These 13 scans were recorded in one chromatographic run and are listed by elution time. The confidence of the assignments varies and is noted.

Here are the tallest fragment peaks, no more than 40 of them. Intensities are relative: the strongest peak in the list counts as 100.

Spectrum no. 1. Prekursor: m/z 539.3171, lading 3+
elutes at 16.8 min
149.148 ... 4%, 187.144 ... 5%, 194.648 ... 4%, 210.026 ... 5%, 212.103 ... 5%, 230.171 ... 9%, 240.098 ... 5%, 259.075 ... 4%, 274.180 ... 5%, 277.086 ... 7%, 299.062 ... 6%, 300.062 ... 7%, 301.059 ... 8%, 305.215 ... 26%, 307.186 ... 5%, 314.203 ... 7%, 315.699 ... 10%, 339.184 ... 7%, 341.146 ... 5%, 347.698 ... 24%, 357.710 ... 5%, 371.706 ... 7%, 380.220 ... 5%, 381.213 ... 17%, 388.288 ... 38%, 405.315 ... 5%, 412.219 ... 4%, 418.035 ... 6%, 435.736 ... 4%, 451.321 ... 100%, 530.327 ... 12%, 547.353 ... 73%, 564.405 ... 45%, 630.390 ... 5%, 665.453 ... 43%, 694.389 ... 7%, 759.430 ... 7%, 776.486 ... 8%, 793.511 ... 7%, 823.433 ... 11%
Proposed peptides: {"K(tmtpro)NM(ox)EQTIK(tmtpro)": "70%", "(tmtpro)-KNM(ox)EQTIK(tmtpro)": "20%"}
Identified fragments under the best match: 451.321 (y1), 547.353 (b2), 564.405 (y2), 665.453 (y3), 305.215 (intact tag), 347.698 (b3²⁺), 530.327 (b2-NH3), 823.433 (b4), 776.486 (y4-NH3), 694.389 (b3), 277.086 (int(M(ox)E)), 759.430 (b4-CH4SO), 339.184 (b3-NH3²⁺), 793.511 (y4), 274.180 (b2²⁺), 405.315 (a1), 630.390 (b3-CH4SO), 412.219 (b4²⁺), 259.075 (int(M(ox)E-H2O))

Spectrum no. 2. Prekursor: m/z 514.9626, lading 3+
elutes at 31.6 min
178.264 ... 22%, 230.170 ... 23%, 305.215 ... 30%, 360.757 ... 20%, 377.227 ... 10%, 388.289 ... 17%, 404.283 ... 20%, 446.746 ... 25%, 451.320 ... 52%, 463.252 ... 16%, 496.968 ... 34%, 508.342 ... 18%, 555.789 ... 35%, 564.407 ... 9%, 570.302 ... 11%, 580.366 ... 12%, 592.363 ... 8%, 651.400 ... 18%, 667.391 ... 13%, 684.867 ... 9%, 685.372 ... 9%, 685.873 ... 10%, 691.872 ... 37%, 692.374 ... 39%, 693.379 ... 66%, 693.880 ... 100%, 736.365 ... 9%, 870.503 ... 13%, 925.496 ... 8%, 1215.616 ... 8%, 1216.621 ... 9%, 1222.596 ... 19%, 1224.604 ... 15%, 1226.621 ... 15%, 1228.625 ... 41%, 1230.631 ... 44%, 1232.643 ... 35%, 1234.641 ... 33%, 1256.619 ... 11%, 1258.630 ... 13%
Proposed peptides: {"(tmtpro)-VHLTDAEK(tmtpro) and a sodium ion in place of a proton (+21.982 Da), position not fixed by the fragments": "40%"}
Identified fragments: 451.320 (y1), 305.215 (intact tag), 446.746 (b5²⁺), 404.283 (b1), 651.400 (y3), 580.366 (y2), 570.302 (y7²⁺)

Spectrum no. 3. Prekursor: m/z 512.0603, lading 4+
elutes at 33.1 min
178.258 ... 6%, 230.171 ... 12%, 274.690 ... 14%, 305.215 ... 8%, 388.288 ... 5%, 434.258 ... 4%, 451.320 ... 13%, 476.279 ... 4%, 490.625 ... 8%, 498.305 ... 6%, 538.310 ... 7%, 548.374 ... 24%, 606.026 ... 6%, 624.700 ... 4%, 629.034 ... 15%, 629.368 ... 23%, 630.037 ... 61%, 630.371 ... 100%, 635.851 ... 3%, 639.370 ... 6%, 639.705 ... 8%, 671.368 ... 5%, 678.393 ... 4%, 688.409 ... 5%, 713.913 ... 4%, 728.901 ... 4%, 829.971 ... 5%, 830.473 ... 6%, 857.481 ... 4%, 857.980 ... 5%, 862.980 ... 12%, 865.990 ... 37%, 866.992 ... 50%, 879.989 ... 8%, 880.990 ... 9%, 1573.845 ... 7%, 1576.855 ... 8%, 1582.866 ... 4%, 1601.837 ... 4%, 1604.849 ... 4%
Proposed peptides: {"(tmtpro)-EEK(tmtpro)PAVAAAPK(tmtpro) and a sodium ion in place of a proton (+21.982 Da), position not fixed by the fragments": "40%"}
Identified fragments: 548.374 (y2), 274.690 (y2²⁺), 451.320 (y1), 305.215 (intact tag), 678.393 (b7²⁺), 713.913 (b8²⁺), 434.258 (b1)

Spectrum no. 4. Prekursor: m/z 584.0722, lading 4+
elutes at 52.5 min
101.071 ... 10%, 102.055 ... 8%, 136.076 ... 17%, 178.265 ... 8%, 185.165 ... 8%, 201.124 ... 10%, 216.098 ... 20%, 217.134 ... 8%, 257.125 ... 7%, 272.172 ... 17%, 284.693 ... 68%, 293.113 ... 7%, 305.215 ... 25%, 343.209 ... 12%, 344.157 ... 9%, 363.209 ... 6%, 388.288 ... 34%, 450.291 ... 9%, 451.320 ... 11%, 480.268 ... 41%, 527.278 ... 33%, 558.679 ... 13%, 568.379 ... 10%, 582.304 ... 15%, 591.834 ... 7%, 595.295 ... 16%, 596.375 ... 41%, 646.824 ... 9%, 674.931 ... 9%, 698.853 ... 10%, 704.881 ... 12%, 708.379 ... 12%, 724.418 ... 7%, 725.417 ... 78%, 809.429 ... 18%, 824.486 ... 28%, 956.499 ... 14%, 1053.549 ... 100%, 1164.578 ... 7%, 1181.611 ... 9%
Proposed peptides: {"K(tmtpro)YEVLSQQPFTLDHAPR": "98%"}
Elemental formula: C100[13C]7H166N26[15N]2O30
Error: +4.1 ppm
From protein: Titin (Ttn, A2ASS6)
Organism: Mus musculus
Identified fragments: 1053.549 (y9), 725.417 (b3), 480.268 (y4), 596.375 (b2), 527.278 (y9²⁺), 824.486 (b4), 305.215 (intact tag), 216.098 (int(SQ)), 809.429 (y7), 136.076 (imm. Y), 272.172 (y2), 595.295 (y5), 582.304 (y10-H2O²⁺), 956.499 (y8), 708.379 (y6), 343.209 (y3), 568.379 (a2), 698.853 (y12²⁺), 101.071 (imm. Q), 201.124 (int(LS)), 646.824 (y11-NH3²⁺), 344.157 (int(SQQ)), 1181.611 (y10), 102.055 (imm. E), 257.125 (int(QQ)), 293.113 (int(YE)), 1164.578 (y10-NH3), 363.209 (b3²⁺)

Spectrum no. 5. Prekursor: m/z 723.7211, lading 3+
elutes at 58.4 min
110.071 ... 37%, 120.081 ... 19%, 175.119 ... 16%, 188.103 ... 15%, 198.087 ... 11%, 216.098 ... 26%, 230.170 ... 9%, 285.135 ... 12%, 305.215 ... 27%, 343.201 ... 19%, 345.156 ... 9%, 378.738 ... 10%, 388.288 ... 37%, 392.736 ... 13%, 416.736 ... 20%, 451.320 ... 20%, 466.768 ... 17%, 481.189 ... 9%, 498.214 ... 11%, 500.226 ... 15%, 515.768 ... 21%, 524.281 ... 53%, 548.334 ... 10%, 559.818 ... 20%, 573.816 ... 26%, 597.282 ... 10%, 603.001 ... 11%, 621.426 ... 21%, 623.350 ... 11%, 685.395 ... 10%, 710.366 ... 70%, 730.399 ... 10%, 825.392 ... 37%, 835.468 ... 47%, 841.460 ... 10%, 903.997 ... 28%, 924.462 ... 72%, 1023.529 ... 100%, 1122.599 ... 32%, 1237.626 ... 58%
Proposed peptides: {"NTFHK(tmtpro)DVVVDLVC(cam)YR": "99%"}
Elemental formula: C91[13C]7H154N24[15N]2O27S
Error: +1.9 ppm
From protein: 2-oxoglutarate dehydrogenase complex component E1 (Ogdh, Q60597)
Organism: Mus musculus
Identified fragments: 1023.529 (y8), 924.462 (y7), 710.366 (y5), 1237.626 (y10), 524.281 (b6²⁺), 835.468 (y11²⁺), 825.392 (y6), 110.071 (imm. H), 1122.599 (y9), 903.997 (y12²⁺), 305.215 (intact tag), 216.098 (b2), 573.816 (b7²⁺), 515.768 (b6-NH3²⁺), 120.081 (imm. F), 466.768 (b5²⁺), 175.119 (y1), 188.103 (a2), 500.226 (b4), 285.135 (int(FH)), 603.001 (y12³⁺), 623.350 (b8²⁺), 198.087 (b2-H2O), 498.214 (y3), 685.395 (int(HK(tmtpro)D)), 730.399 (b10²⁺), 548.334 (int(K(tmtpro)D)), 597.282 (y4), 345.156 (b3-H2O), 481.189 (y3-NH3)

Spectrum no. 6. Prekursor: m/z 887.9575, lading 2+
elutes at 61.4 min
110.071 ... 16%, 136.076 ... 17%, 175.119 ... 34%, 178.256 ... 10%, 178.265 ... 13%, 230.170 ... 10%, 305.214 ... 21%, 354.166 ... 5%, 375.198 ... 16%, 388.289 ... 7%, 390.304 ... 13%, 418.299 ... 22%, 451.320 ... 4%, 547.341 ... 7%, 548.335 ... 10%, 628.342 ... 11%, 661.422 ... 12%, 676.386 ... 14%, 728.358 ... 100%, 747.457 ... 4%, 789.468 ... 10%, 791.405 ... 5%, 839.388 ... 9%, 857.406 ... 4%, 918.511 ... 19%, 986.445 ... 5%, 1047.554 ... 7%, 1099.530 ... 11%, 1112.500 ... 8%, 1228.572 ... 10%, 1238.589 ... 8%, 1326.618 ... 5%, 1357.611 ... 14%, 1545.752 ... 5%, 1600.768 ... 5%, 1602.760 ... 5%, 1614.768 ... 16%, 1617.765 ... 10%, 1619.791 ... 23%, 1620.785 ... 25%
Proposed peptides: {"(tmtpro)-IEELEEE(-h2o)IEAER": "30%", "(tmtpro)-IEELEEE(-h2o)LEAER": "30%", "(tmtpro)-IEELEEEIE(-h2o)AER": "30%"}
Identified fragments under the best match: 728.358 (y6), 175.119 (y1), 418.299 (b1), 305.214 (intact tag), 918.511 (b5), 375.198 (y3), 1357.611 (y11), 676.386 (b3), 390.304 (a1), 1099.530 (y9), 789.468 (b4), 1228.572 (y10), 839.388 (y7-H2O), 1047.554 (b6), 547.341 (b2), 354.166 (int(EE(-h2o)I)), 986.445 (y8), 857.406 (y7)

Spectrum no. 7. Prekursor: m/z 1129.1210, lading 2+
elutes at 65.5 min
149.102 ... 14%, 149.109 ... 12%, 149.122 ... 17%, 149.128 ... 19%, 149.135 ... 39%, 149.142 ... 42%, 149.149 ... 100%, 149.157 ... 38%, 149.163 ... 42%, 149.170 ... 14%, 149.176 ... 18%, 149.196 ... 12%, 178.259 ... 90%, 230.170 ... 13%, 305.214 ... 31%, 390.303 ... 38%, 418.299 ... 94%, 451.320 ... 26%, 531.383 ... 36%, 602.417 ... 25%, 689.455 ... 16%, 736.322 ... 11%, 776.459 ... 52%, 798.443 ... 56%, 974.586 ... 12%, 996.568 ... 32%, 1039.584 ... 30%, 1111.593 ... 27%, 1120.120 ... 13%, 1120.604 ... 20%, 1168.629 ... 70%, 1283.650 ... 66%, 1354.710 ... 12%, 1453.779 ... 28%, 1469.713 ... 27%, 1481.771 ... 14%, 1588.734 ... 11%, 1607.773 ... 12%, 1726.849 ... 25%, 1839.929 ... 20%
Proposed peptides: {"(tmtpro)-LIASVADDEAAVPNNK(tmtpro) and a sodium ion in place of a proton (+21.982 Da), position not fixed by the fragments": "90%"}
From protein: L-lactate dehydrogenase B chain (Ldhb, P16125)
Organism: Mus musculus
Identified fragments: 418.299 (b1), 1168.629 (y8), 1283.650 (y9), 776.459 (y4), 390.303 (a1), 531.383 (b2), 305.214 (intact tag), 1453.779 (a12), 1469.713 (y11), 451.320 (y1), 602.417 (b3), 1726.849 (y14), 1120.604 (p-NH3²⁺), 1839.929 (y15), 689.455 (b4), 1481.771 (b12), 1120.120 (p-H2O²⁺), 974.586 (b7)

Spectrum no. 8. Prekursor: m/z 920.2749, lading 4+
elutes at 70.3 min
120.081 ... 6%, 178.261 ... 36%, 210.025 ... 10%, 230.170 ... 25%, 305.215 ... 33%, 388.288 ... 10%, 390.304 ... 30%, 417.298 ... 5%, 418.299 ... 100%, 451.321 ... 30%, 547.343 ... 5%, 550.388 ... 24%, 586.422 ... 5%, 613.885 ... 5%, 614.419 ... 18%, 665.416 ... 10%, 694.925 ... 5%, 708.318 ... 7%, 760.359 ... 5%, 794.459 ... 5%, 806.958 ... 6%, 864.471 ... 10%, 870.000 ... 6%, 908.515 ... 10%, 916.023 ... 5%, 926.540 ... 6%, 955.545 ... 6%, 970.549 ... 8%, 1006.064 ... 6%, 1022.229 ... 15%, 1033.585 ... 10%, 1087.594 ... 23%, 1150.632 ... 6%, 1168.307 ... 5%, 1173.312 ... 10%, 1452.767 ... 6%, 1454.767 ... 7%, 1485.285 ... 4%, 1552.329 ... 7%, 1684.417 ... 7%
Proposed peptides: unassigned

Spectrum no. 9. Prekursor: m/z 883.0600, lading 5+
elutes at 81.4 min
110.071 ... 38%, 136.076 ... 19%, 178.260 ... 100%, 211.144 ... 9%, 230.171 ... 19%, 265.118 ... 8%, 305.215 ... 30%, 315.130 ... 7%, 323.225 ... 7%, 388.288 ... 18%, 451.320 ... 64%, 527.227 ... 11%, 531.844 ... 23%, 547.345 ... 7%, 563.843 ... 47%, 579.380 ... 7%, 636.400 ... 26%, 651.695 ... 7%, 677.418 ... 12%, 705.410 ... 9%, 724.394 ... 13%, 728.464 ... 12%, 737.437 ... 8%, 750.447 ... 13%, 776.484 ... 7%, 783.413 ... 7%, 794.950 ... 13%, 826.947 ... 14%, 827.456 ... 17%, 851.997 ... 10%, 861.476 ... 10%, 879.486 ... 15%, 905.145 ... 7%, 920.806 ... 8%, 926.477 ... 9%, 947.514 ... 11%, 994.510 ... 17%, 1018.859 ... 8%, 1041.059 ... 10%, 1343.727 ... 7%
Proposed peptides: {"(tmtpro)-ELM(ox)K(tmtpro)PWQDLQGEIETHTDIYHNLDENGQK(tmtpro) as its M+1 isotope": "85%"}
Elemental formula: C175[13C]21H304N44[15N]6O62S
From protein: Dystrophin (Dmd, P11531)
Organism: Mus musculus
Identified fragments: 451.320 (y1), 563.843 (b4²⁺), 110.071 (imm. H), 305.215 (intact tag), 636.400 (y3), 136.076 (imm. Y), 827.456 (b8²⁺+i), 994.510 (y6), 879.486 (y5), 826.947 (b8²⁺), 750.447 (y4), 527.227 (int(PWQD)), 947.514 (b10²⁺), 861.476 (y5-H2O), 705.410 (b6²⁺), 547.345 (b2), 579.380 (y2), 315.130 (int(QGE))

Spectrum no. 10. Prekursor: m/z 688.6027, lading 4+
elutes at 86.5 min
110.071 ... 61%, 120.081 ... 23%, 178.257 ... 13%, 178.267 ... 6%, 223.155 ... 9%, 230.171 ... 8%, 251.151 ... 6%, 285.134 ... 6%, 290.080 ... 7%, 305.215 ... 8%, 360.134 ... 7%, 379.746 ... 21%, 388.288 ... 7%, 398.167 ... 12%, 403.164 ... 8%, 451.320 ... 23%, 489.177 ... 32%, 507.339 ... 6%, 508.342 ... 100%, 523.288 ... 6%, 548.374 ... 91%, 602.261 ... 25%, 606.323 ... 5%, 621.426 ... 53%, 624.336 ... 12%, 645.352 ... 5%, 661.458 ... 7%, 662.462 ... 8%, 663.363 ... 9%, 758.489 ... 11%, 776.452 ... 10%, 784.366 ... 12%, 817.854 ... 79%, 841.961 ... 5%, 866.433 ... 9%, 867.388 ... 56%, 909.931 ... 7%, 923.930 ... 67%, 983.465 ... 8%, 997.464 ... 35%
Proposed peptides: {"(tmtpro)-SMTC(cam)PSTGLEEDVLFHIGK(tmtpro) and a sodium ion in place of a proton (+21.982 Da), position not fixed by the fragments": "40%"}
Identified fragments: 508.342 (y2), 110.071 (imm. H), 621.426 (y3), 451.320 (y1), 120.081 (imm. F), 379.746 (y4²⁺), 784.366 (b4), 624.336 (b3), 758.489 (y4), 305.215 (intact tag), 523.288 (b2), 606.323 (b3-H2O), 841.961 (y12²⁺)

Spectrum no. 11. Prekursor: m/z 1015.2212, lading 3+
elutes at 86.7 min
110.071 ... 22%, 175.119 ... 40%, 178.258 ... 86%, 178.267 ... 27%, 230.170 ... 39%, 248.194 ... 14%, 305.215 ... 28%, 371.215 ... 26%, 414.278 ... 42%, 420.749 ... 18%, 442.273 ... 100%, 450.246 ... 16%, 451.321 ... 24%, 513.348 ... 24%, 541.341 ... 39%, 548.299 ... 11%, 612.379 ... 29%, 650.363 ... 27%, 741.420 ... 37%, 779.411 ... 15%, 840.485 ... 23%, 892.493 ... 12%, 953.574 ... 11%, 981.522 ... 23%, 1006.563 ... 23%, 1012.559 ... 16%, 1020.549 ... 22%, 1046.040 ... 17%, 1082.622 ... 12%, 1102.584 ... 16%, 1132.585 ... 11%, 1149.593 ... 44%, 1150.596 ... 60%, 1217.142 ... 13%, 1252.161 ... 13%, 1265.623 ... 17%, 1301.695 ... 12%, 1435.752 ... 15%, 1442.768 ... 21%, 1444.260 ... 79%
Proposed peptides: {"(tmtpro)-HVAEVLEYTK(tmtpro)DEQLESLFQR as its M+1 isotope": "85%"}
Elemental formula: C124[13C]14H218N30[15N]4O42
From protein: Eukaryotic translation initiation factor 2 subunit 1 (Eif2s1, Q6ZWX6)
Organism: Mus musculus
Identified fragments: 442.273 (b1), 1150.596 (y9+i), 1149.593 (y9), 414.278 (a1), 175.119 (y1), 541.341 (b2), 741.420 (b4), 612.379 (b3), 305.215 (intact tag), 650.363 (y5), 371.215 (b4²⁺), 513.348 (a2), 840.485 (b5), 110.071 (imm. H), 1020.549 (y8), 420.749 (b5²⁺), 450.246 (y3), 779.411 (y6), 1082.622 (b7), 892.493 (y7), 953.574 (b6)

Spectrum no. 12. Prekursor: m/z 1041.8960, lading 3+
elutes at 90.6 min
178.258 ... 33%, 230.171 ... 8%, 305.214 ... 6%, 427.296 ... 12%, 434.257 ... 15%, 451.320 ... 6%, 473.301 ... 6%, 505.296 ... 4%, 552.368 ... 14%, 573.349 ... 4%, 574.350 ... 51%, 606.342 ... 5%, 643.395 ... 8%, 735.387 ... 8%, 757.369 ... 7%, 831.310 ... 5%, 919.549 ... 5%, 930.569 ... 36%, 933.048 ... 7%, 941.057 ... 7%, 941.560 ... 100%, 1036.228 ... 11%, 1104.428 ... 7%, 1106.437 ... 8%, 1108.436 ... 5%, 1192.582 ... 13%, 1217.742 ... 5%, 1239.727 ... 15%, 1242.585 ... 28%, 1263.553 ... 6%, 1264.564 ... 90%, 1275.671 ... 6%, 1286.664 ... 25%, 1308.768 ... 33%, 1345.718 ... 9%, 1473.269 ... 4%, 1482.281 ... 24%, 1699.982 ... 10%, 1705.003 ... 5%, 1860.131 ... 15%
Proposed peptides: {"(tmtpro)-EATESFASDPILYRPVAVALDTK(tmtpro) plus a sodium ion in place of a proton (+21.982 Da), site not determined": "40%"}
Identified fragments: 1264.564 (b9), 930.569 (y14²⁺), 1286.664 (b21²⁺), 1860.131 (y14), 434.257 (b1), 552.368 (y2), 1036.228 (p-NH3³⁺), 1345.718 (y22²⁺), 735.387 (b4), 643.395 (int(PILYR)), 305.214 (intact tag), 451.320 (y1), 606.342 (b3), 1217.742 (y9), 505.296 (b2)

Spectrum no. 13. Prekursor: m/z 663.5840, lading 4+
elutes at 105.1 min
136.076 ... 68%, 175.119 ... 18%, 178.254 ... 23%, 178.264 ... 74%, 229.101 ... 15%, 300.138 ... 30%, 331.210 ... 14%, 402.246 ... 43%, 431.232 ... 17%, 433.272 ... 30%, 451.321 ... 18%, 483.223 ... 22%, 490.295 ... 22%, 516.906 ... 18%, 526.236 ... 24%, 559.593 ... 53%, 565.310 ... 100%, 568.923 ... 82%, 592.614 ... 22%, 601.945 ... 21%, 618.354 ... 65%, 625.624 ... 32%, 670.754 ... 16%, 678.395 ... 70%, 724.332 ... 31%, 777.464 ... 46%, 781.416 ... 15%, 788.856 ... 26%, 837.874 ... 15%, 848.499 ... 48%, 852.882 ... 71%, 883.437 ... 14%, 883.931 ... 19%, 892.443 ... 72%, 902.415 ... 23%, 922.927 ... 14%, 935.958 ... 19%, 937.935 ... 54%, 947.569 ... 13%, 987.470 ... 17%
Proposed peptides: {"(tmtpro)-QGQYSPMAIEEQVAVIYAGVR plus a calcium ion in place of two protons (+37.947 Da), site not determined": "90%"}
From protein: ATP synthase F(1) complex subunit alpha, mitochondrial (Atp5f1a, Q03265)
Organism: Mus musculus
Identified fragments: 565.310 (y5), 892.443 (y16²⁺), 678.395 (y6), 136.076 (imm. Y), 618.354 (b3), 848.499 (y8), 777.464 (y7), 402.246 (y4), 300.138 (int(PMA)), 433.272 (b1), 490.295 (b2), 883.931 (y16-NH3²⁺), 935.958 (y17²⁺), 175.119 (y1), 229.101 (int(PM)), 781.416 (b4), 883.437 (y16-H2O²⁺), 331.210 (y3), 947.569 (y9)

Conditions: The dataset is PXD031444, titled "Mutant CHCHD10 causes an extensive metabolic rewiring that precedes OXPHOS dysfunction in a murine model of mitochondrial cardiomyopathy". The sample was sourced from Mus musculus. Recorded for this sample: material: heart. Enzyme: trypsin. Instrument: Orbitrap Fusion Lumos (fragmentation by HCD).